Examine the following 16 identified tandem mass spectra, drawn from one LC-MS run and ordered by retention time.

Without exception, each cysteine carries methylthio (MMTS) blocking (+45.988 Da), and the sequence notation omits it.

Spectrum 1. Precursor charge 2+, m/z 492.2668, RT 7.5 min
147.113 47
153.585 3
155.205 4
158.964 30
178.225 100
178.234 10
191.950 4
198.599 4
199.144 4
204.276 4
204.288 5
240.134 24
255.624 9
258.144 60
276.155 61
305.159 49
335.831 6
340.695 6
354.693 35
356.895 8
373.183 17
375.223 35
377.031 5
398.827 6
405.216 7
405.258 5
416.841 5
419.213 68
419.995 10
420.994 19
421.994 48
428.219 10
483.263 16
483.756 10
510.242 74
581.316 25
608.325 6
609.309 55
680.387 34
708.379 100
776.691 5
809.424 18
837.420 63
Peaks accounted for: 147.113 y1, 276.155 y2, 375.223 y3, 373.183 b3, 510.242 b4, 255.624 b4 2+, 609.309 b5, 305.159 b5 2+, 708.379 b6, 354.693 b6 2+, 837.420 b7, 419.213 b7 2+, 258.144 y2-H2O, 581.316 a5, 680.387 a6, 809.424 a7, 483.263 parent-H2O 2+, 483.756 parent-NH3 2+, 199.144 internal-VV
Match: RSEHVVEK (highly likely, 95%)
Mods: none
Bonds covered: 5 of 7
Protein match: Surfeit locus protein 6 (Surf6, P70279)
Neutral mass: 982.519 Da
Order taken from the database: R1-E3

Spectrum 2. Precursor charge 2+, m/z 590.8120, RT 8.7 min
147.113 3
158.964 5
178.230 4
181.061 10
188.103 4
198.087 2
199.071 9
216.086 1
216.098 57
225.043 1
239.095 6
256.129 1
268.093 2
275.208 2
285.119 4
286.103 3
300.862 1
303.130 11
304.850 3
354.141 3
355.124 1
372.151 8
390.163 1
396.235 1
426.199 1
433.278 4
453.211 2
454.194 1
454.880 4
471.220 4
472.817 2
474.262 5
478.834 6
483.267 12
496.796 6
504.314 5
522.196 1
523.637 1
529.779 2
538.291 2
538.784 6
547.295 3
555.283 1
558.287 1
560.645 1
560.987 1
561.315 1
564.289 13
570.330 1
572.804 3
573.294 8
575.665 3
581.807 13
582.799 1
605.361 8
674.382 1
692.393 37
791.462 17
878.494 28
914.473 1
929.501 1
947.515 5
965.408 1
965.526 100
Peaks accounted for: 147.113 y1, 275.208 y2, 433.278 y4, 504.314 y5, 605.361 y6, 692.393 y7, 791.462 y8, 396.235 y8 2+, 878.494 y9, 965.526 y10, 483.267 y10 2+, 547.295 y11 2+, 216.098 b2, 303.130 b3, 390.163 b4, 674.382 y7-H2O, 947.515 y10-H2O, 474.262 y10-H2O 2+, 538.291 y11-H2O 2+, 538.784 y11-NH3 2+, 198.087 b2-H2O, 199.071 b2-NH3, 285.119 b3-H2O, 286.103 b3-NH3, 372.151 b4-H2O, 471.220 b5-H2O, 188.103 a2, 581.807 parent-H2O 2+
Match: SQSSVSTAGTKK (almost certain, 99%)
Mods: none
Bonds covered: 10 of 11
Protein match: DNA topoisomerase 2-alpha (Top2a, Q01320)
Neutral mass: 1179.609 Da
Order taken from the database: G9-T10

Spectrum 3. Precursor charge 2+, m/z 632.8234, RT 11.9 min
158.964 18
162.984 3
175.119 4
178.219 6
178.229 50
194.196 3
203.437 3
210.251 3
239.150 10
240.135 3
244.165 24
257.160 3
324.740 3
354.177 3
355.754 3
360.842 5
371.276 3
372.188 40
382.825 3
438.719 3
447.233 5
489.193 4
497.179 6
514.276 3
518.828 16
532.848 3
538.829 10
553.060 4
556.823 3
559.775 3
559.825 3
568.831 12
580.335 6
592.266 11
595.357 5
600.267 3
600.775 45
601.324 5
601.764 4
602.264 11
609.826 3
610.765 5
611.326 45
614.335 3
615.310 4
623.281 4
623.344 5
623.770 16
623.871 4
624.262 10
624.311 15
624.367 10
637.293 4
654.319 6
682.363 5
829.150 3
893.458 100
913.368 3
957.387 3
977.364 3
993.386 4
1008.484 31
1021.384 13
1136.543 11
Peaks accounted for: 175.119 y1, 514.276 y4, 611.326 y5, 682.363 y6, 893.458 y8, 447.233 y8 2+, 1008.484 y9, 1136.543 y10, 257.160 b2, 372.188 b3, 654.319 b6, 438.719 y8-NH3 2+, 559.775 y10-H2O 2+, 239.150 b2-H2O, 240.135 b2-NH3, 354.177 b3-H2O, 637.293 b6-NH3, 624.311 parent-NH3 2+
Match: KQDPNAPPQNR (almost certain, 99%)
Mods: none
Bonds covered: 7 of 10
Protein match: Transcription initiation factor TFIID subunit 5 (Taf5, Q8C092)
Neutral mass: 1263.632 Da
Order taken from the database: P4-N5, P8-N10

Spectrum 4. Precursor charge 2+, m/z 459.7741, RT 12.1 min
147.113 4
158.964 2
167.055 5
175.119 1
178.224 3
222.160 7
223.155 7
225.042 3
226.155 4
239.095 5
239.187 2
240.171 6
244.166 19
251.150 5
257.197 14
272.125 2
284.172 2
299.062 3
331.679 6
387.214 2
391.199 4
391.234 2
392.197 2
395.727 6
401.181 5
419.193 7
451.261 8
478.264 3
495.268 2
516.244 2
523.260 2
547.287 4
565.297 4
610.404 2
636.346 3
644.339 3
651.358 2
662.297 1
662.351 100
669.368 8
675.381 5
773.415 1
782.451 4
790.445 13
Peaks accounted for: 147.113 y1, 244.166 y2, 391.234 y3, 478.264 y4, 565.297 y5, 662.351 y6, 331.679 y6 2+, 790.445 y7, 395.727 y7 2+, 257.197 b2, 675.381 b6, 226.155 y2-H2O, 547.287 y5-H2O, 644.339 y6-H2O, 773.415 y7-NH3, 387.214 y7-NH3 2+, 239.187 b2-H2O, 240.171 b2-NH3, 451.261 parent-NH3 2+, 272.125 internal-PSS, 419.193 internal-PSSF, 516.244 internal-PSSFP
Match: KKPSSFPK (almost certain, 99%)
Mods: none
Bonds covered: 7 of 7
Protein match: Protein ELYS (Ahctf1, Q8CJF7)
Neutral mass: 917.534 Da
Order taken from the database: none

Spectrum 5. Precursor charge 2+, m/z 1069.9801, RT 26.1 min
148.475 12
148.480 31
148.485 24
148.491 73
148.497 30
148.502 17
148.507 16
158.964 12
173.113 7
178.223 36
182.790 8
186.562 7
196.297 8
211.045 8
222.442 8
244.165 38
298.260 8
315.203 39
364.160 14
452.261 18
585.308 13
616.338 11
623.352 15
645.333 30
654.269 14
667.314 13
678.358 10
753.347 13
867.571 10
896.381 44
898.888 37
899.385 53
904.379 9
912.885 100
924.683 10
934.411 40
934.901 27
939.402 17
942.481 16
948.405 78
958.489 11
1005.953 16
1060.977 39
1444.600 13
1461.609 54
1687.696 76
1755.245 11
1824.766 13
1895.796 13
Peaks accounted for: 244.165 y2, 315.203 y3, 452.261 y4, 678.358 y6, 753.347 b7, 1461.609 b15, 1687.696 b17, 1824.766 b18, 912.885 b18 2+, 1895.796 b19, 948.405 b19 2+, 904.379 b18-NH3 2+, 939.402 b19-H2O 2+, 1060.977 parent-H2O 2+, 364.160 internal-PEH
Match: ERGPSPEGSSSSESSPEHAPK (highly likely, 90%)
Mods: none
Bonds covered: 5 of 20
Protein match: Serine/arginine repetitive matrix protein 2 (Srrm2, Q8BTI8)
Neutral mass: 2137.946 Da
Order taken from the database: E1-E7, G8-S15, P16-E17, P20-K21

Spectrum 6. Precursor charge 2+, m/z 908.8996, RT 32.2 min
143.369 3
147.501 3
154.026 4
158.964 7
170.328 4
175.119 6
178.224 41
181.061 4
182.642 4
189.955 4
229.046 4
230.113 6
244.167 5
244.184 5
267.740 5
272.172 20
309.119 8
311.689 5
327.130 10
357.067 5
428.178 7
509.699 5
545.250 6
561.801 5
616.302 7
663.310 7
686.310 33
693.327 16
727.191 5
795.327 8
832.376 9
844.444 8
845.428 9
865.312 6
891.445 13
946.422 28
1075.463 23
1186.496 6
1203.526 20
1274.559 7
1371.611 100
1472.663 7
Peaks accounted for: 175.119 y1, 272.172 y2, 616.302 y5, 832.376 y7, 946.422 y8, 1075.463 y9, 1203.526 y10, 1274.559 y11, 1371.611 y12, 686.310 y12 2+, 1472.663 y13, 1186.496 y10-NH3, 327.130 b3-H2O, 428.178 b4-H2O, 230.113 internal-QT
Match: ESQTPAQENSESEQPR (almost certain, 99%)
Mods: none
Bonds covered: 10 of 15
Protein match: Transcription termination factor 1 (Ttf1, Q62187)
Neutral mass: 1815.785 Da
Order taken from the database: E1-Q3, S10-E11, S12-Q14

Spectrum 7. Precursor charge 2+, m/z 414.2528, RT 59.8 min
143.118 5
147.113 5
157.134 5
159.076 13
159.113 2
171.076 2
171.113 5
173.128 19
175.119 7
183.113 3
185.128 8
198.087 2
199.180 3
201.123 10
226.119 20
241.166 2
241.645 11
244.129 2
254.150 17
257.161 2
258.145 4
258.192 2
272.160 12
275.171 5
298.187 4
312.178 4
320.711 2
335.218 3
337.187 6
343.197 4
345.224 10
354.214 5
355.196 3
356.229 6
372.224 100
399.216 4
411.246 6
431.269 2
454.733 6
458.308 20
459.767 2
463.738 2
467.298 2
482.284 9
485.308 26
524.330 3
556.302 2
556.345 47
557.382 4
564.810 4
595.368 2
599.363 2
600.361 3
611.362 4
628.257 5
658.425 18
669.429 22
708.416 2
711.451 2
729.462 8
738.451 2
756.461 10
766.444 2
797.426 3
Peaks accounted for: 147.113 y1, 275.171 y2, 372.224 y3, 485.308 y4, 556.345 y5, 669.429 y6, 335.218 y6 2+, 756.461 y7, 159.076 b2, 272.160 b3, 343.197 b4, 257.161 y2-H2O, 258.145 y2-NH3, 354.214 y3-H2O, 355.196 y3-NH3, 467.298 y4-H2O, 738.451 y7-H2O, 254.150 b3-H2O, 157.134 internal-LA-CO, 173.128 internal-SL-CO, 183.113 internal-SL-H2O, 185.128 internal-LA, 201.123 internal-SL, 226.119 internal-PQ
Match: ASLALPQK (almost certain, 99%)
Mods: none
Bonds covered: 7 of 7
Protein match: Treacle protein (Tcof1, O08784)
Neutral mass: 826.491 Da
Order taken from the database: none

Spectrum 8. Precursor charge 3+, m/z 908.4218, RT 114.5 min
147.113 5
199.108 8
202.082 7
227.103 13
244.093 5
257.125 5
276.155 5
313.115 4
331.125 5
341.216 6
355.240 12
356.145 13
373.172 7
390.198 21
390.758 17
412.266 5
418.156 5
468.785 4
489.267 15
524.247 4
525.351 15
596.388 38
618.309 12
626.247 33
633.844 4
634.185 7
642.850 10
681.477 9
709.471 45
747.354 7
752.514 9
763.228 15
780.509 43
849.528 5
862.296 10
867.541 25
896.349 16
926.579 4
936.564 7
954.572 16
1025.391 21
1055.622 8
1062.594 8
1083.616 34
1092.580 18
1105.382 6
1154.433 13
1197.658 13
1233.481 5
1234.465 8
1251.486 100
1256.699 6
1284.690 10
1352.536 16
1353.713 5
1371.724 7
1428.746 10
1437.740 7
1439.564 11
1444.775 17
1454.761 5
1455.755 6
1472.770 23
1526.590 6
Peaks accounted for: 147.113 y1, 276.155 y2, 390.198 y3, 489.267 y4, 618.309 y5, 747.354 y6, 896.349 y7, 1025.391 y8, 1154.433 y9, 1251.486 y10, 626.247 y10 2+, 1352.536 y11, 1439.564 y12, 1526.590 y13, 412.266 b4, 525.351 b5, 596.388 b6, 709.471 b7, 355.240 b7 2+, 780.509 b8, 390.758 b8 2+, 867.541 b9, 954.572 b10, 1083.616 b11, 1197.658 b12, 1284.690 b13, 642.850 b13 2+, 1371.724 b14, 1472.770 b15, 373.172 y3-NH3, 1233.481 y10-H2O, 1234.465 y10-NH3, 849.528 b9-H2O, 936.564 b10-H2O, 468.785 b10-H2O 2+, 633.844 b13-H2O 2+, 1353.713 b14-H2O, 1454.761 b15-H2O, 1455.755 b15-NH3, 681.477 a7, 752.514 a8, 926.579 a10, 1055.622 a11, 1256.699 a13, 1444.775 a15, 199.108 internal-TP, 202.082 internal-NS, 227.103 internal-PE, 244.093 internal-EN, 313.115 internal-SEN-H2O, 331.125 internal-SEN, 356.145 internal-PEE, 418.156 internal-SSEN, 634.185 internal-PEECE, 763.228 internal-PEECEE
Match: RLAALALASSENSSTPEECEEVNEK (almost certain, 99%)
Mods: only the fixed ones
Bonds covered: 21 of 24
Protein match: Nucleolar protein 56 (Nop56, Q9D6Z1)
Neutral mass: 2722.244 Da
Order taken from the database: R1-A4

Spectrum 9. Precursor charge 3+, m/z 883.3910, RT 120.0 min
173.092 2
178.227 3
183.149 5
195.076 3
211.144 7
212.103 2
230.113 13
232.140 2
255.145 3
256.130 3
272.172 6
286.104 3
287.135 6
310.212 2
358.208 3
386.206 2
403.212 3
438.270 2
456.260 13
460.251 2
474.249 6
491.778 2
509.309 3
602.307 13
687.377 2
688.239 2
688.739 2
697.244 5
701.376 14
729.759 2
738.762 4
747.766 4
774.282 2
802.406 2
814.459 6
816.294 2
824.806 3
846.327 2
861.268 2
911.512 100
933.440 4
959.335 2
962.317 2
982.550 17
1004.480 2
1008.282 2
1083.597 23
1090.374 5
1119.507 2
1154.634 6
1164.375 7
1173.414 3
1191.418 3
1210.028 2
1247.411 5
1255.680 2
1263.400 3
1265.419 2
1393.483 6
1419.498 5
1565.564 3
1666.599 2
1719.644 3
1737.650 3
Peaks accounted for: 272.172 y2, 403.212 y3, 474.249 y4, 602.307 y5, 701.376 y6, 814.459 y7, 911.512 y8, 456.260 y8 2+, 982.550 y9, 491.778 y9 2+, 1083.597 y10, 1154.634 y11, 1255.680 y12, 1210.028 y23 2+, 230.113 b2, 287.135 b3, 386.206 b4, 959.335 b9, 1090.374 b10, 1191.418 b11, 1393.483 b13, 697.244 b13 2+, 747.766 b14 2+, 1565.564 b15, 1666.599 b16, 1737.650 b17, 255.145 y2-NH3, 212.103 b2-H2O, 1173.414 b11-H2O, 688.239 b13-H2O 2+, 738.762 b14-H2O 2+, 774.282 b15-H2O 2+, 824.806 b16-H2O 2+, 1719.644 b17-H2O, 358.208 a4, 173.092 internal-TA, 183.149 internal-PL-CO, 211.144 internal-PL, 310.212 internal-PLV, 438.270 internal-PLVQ, 509.309 internal-PLVQA, 688.739 b13-H2O 2+ M+1
Match: TQGVDGDHCMTSDTATAPLVQAMPR (almost certain, 99%)
Mods: only the fixed ones
Bonds covered: 17 of 24
Protein match: E3 ubiquitin-protein ligase TRIM35 (Trim35, Q8C006)
Neutral mass: 2647.151 Da
Order taken from the database: T1-Q2, D5-C9, S12-D13, P24-R25

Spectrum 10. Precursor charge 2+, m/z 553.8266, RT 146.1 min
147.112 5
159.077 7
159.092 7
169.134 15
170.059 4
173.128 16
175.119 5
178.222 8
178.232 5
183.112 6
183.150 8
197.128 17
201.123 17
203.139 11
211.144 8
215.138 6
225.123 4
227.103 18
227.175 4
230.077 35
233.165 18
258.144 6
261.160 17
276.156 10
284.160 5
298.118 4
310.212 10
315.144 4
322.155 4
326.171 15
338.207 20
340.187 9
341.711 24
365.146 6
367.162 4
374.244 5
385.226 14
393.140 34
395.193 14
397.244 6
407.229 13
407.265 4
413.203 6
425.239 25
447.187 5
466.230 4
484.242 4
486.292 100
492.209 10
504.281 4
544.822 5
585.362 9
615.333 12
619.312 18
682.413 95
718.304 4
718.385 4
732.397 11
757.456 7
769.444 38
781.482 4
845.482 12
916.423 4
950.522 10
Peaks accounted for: 147.112 y1, 276.156 y2, 486.292 y4, 585.362 y5, 682.413 y6, 341.711 y6 2+, 769.444 y7, 385.226 y7 2+, 225.123 b2, 338.207 b3, 425.239 b4, 258.144 y2-H2O, 407.229 b4-H2O, 504.281 b5-H2O, 197.128 a2, 310.212 a3, 397.244 a4, 544.822 parent-H2O 2+, 173.128 internal-LS-CO, 183.112 internal-LS-H2O, 183.150 internal-PI-CO, 201.123 internal-LS, 211.144 internal-PI, 227.175 internal-LL, 284.160 internal-SPV, 340.187 internal-PIE, 407.265 internal-PVPI
Match: (pyro)-QLLSPVPIEK (almost certain, 99%)
Mods: cyclisation to pyroglutamate on the N-terminus
Bonds covered: 7 of 9
Protein match: Scm-like with four MBT domains protein 2 (Sfmbt2, Q5DTW2)
Neutral mass: 1105.639 Da
Order taken from the database: Q1-L2, P7-I8

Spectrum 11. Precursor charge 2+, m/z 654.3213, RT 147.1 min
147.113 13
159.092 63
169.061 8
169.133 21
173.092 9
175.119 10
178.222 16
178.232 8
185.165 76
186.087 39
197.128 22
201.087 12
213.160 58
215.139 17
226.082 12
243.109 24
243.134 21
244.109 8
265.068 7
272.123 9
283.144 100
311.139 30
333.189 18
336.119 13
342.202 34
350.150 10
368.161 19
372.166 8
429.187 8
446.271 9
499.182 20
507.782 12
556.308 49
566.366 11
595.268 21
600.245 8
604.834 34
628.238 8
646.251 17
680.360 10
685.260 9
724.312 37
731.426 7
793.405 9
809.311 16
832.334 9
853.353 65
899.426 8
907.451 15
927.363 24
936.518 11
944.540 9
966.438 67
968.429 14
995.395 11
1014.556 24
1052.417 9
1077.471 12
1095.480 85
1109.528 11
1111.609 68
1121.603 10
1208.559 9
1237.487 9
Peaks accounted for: 175.119 y1, 333.189 y3, 446.271 y4, 595.268 y5, 724.312 y6, 853.353 y7, 966.438 y8, 1095.480 y9, 1208.559 y10, 213.160 b2, 342.202 b3, 1077.471 y9-H2O, 185.165 a2
Match: VLELEECLGTR (almost certain, 99%)
Mods: only the fixed ones
Bonds covered: 9 of 10
Neutral mass: 1306.628 Da
Order taken from the database: G9-T10

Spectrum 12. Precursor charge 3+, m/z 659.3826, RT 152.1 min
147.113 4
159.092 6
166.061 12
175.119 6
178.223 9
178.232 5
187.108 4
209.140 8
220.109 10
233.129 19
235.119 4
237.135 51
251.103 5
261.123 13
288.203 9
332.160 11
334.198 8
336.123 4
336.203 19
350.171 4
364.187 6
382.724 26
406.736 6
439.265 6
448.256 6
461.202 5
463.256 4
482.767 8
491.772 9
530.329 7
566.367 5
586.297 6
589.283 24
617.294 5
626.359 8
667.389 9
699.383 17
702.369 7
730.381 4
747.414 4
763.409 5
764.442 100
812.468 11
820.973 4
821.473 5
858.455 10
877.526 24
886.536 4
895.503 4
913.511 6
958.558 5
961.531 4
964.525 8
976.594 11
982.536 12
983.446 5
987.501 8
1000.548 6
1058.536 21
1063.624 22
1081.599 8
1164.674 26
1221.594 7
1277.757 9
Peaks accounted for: 175.119 y1, 288.203 y2, 530.329 y4, 667.389 y5, 334.198 y5 2+, 764.442 y6, 382.724 y6 2+, 877.526 y7, 439.265 y7 2+, 976.594 y8, 1063.624 y9, 1164.674 y10, 1277.757 y11, 820.973 y14 2+, 626.359 y16 3+, 237.135 b2, 336.203 b3, 586.297 b5, 699.383 b6, 812.468 b7, 406.736 b7 2+, 913.511 b8, 1000.548 b9, 747.414 y6-NH3, 895.503 b8-H2O, 448.256 b8-H2O 2+, 982.536 b9-H2O, 491.772 b9-H2O 2+, 1081.599 b10-H2O, 209.140 a2, 187.108 internal-VS, 235.119 internal-PH, 251.103 internal-SY, 332.160 internal-VSY-H2O, 350.171 internal-VSY, 364.187 internal-SYL, 463.256 internal-VSYL, 821.473 y14 2+ M+1
Match: VHVSYLLTSVLPHLELR (almost certain, 99%)
Mods: none
Bonds covered: 14 of 16
Protein match: MORC family CW-type zinc finger protein 4 (Morc4, Q8BMD7)
Neutral mass: 1975.126 Da
Order taken from the database: S4-Y5, L14-E15

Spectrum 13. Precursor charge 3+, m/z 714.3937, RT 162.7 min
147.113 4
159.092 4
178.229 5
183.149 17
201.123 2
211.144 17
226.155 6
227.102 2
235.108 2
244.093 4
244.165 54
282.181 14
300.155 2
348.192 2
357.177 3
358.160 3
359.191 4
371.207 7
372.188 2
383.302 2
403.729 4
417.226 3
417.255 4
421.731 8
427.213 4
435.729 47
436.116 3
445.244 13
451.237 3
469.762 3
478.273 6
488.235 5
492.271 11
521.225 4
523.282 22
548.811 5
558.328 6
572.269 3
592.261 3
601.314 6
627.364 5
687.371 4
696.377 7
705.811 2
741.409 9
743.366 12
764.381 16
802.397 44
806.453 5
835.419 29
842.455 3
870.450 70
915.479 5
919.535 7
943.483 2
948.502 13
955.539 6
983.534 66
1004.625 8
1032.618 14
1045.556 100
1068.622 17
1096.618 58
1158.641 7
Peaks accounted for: 147.113 y1, 244.165 y2, 359.191 y3, 488.235 y4, 601.314 y5, 764.381 y6, 835.419 y7, 948.502 y8, 1045.556 y9, 523.282 y9 2+, 1158.641 y10, 417.226 b3, 627.364 b5, 741.409 b6, 371.207 b6 2+, 870.450 b7, 435.729 b7 2+, 983.534 b8, 492.271 b8 2+, 1096.618 b9, 548.811 b9 2+, 226.155 y2-H2O, 806.453 b7-CH4SO, 427.213 b7-NH3 2+, 919.535 b8-CH4SO, 1032.618 b9-CH4SO, 842.455 a7, 955.539 a8, 1068.622 a9, 183.149 internal-PL-CO, 211.144 internal-PL, 235.108 internal-AY, 244.093 internal-NE, 282.181 internal-PLA, 348.192 internal-LAY, 357.177 internal-LNE, 358.160 internal-IED, 445.244 internal-PLAY, 521.225 internal-YIED, 558.328 internal-PLAYI, 687.371 internal-PLAYIE
Match: M(ox)LRPLNELLPLAYIEDPK (almost certain, 99%)
Mods: oxidation on M1
Bonds covered: 14 of 17
Protein match: Murinoglobulin-1 (Mug1, P28665)
Neutral mass: 2140.159 Da
Order taken from the database: M1-R3, P4-L5

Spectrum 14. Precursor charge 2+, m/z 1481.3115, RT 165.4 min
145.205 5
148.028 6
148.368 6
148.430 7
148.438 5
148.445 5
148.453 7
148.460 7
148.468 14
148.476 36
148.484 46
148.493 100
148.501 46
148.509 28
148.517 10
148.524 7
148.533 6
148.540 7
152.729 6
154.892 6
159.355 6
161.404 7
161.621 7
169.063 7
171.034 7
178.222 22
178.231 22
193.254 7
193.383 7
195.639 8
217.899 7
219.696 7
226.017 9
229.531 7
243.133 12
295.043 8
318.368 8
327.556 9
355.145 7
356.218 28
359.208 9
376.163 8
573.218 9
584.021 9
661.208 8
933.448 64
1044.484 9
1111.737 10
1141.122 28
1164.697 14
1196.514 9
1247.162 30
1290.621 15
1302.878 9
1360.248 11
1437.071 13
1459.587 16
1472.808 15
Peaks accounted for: 933.448 y9, 1290.621 y13, 1141.122 y22 2+, 1247.162 y24 2+, 1360.248 y26 2+, 243.133 b2, 356.218 b3, 1164.697 b10, 1044.484 y10-NH3, 1472.808 parent-NH3 2+, 573.218 internal-PSGSED
Match: LELLPDTLLRPSPLLATGQPSGSEDLTK (highly likely, 90%)
Mods: none
Bonds covered: 7 of 27
Protein match: Nuclear receptor corepressor 2 (Ncor2, Q9WU42)
Neutral mass: 2960.608 Da
Order taken from the database: L1-E2, P5-D6, T7-R10, P11-L15, A16-Q19, P20-K28

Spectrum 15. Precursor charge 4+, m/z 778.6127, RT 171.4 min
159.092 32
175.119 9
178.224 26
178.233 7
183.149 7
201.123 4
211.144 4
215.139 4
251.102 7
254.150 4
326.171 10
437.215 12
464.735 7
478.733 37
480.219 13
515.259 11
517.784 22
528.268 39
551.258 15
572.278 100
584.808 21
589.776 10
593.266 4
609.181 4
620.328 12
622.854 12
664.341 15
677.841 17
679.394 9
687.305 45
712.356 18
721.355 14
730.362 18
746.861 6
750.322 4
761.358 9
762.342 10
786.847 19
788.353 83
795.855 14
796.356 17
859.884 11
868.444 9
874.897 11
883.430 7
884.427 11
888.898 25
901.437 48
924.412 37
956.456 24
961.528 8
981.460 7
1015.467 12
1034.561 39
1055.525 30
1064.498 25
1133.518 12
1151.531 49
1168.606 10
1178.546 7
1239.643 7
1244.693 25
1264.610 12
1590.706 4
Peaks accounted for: 175.119 y1, 515.259 y4, 572.278 y5, 687.305 y6, 788.353 y7, 901.437 y8, 1064.498 y9, 1151.531 y10, 1264.610 y11, 730.362 b6, 956.456 b8, 478.733 b8 2+, 1055.525 b9, 528.268 b9 2+, 1168.606 b10, 584.808 b10 2+, 1239.643 b11, 620.328 b11 2+, 677.841 b12 2+, 721.355 b13 2+, 1590.706 b14, 795.855 b14 2+, 888.898 b15 2+, 924.412 b16 2+, 883.430 y8-H2O, 1133.518 y10-H2O, 712.356 b6-H2O, 786.847 b14-H2O 2+, 1015.467 b18-H2O 2+, 201.123 internal-IS, 215.139 internal-LT, 251.102 internal-SY, 326.171 internal-PEV, 159.092 W immonium, 796.356 b14 2+ M+1
Match: LLHHNDPEVLADSCWAISYLTDGPNER (almost certain, 99%)
Mods: only the fixed ones
Bonds covered: 18 of 26
Protein match: Importin subunit alpha-1 (Kpna2, P52293)
Neutral mass: 3110.422 Da
Order taken from the database: L1-D6, P7-E8, P24-E26

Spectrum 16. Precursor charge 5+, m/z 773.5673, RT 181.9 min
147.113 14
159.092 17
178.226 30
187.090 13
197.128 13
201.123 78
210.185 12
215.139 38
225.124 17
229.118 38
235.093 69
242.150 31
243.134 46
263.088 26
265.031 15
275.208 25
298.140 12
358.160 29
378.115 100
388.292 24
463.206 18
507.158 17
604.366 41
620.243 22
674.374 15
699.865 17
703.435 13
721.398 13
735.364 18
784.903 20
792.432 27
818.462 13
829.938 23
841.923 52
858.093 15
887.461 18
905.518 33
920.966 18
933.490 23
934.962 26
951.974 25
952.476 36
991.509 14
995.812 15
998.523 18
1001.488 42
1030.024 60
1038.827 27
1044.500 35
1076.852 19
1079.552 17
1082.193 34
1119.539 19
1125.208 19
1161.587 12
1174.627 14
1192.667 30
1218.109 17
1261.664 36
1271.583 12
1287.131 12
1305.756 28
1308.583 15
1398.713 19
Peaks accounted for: 147.113 y1, 275.208 y2, 388.292 y3, 604.366 y5, 703.435 y6, 818.462 y7, 933.490 y8, 1174.627 y10, 1261.664 y11, 1398.713 y12, 699.865 y12 2+, 829.938 y14 2+, 887.461 y15 2+, 951.974 y16 2+, 1030.024 y18 2+, 1079.552 y19 2+, 1218.109 y21 2+, 858.093 y22 3+, 1001.488 y26 3+, 1044.500 y27 3+, 1082.193 y28 3+, 1125.208 y29 3+, 263.088 b2, 378.115 b3, 620.243 b5, 235.093 a2, 201.123 internal-SL, 215.139 internal-IE-CO, 225.124 internal-IE-H2O, 229.118 internal-DI, 243.134 internal-IE, 265.031 internal-CD, 358.160 internal-DIE, 507.158 internal-CDIE, 952.476 y16 2+ M+1
Match: ICDIELETEEAHNYVGVEDIFHSLQDDVTDIKK (almost certain, 99%)
Mods: only the fixed ones
Bonds covered: 23 of 32
Protein match: Kinesin-like protein KIF20B (Kif20b, Q80WE4)
Neutral mass: 3862.800 Da
Order taken from the database: I1-C2, T8-A11, N13-Y14, G16-V17, I20-F21, L24-Q25, T29-D30
Apparently also in the isolation window: IQLSSLIAAFQVTR [z=2] - 242.150 b2, 721.398 y6, 792.432 y7, 905.518 y8, 1192.667 y11, 1305.756 y12

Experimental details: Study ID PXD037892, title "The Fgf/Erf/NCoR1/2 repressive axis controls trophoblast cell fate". Organism of origin: Mus musculus. The study asks how Fgf/Erk signalling inhibition in mouse trophoblast stem cells turns the repressor Erf into a partner of the NCoR1/2 co-repressor complex to drive differentiation. Flag-tagged Erf or Tbl1x was pulled down from nuclear extracts of PD0325901-treated cells and interactors were identified by mass spectrometry. These two runs are Tbl1x-3xFlag pull-downs after PD treatment. Anti-FLAG M2 co-immunoprecipitation from nuclear extracts of Tbl1x-3xFlag trophoblast stem cells; on-bead trypsin/LysC digestion; nano RSLC coupled to Orbitrap Fusion Lumos or Q Exactive HF. Sample conditions: strain: TSGFP trophoblast stem cell line; material: trophoblast stem cells; genotype: Tbl1x-3xFlag overexpression; treatment: PD0325901; dose: 3 µM; extract: anti-FLAG co-immunoprecipitation of nuclear extract, on-bead digest; method: Orbitrap Fusion Lumos. Peptides were produced with trypsin as the protease. Fragmented by HCD.